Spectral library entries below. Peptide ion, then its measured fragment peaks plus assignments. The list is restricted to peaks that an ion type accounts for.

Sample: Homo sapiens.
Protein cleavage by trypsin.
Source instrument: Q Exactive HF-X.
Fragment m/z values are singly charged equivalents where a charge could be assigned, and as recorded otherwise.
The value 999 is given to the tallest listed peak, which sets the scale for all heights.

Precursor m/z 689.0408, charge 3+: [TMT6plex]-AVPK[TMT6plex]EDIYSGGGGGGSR
	158.093 : 70 [y1-NH3]
	175.119 : 143 [y1]
	230.171 : 472 [tag ion]
	273.213 : 140 [a1]
	301.208 : 522 [b1]
	372.282 : 159 [a2]
	400.277 : 426 [b2]
	604.281 : 102 [y8]
	691.313 : 172 [y9]
	699.386 : 93 [int. PK[TMT6plex]ED]
	854.378 : 80 [y10]
	967.462 : 381 [y11]
	983.631 : 80 [b5]
	1082.489 : 85 [y12]
	1098.659 : 999 [b6]
	1211.744 : 154 [b7]
	1374.806 : 107 [b8]
Confidence in the match: 0.99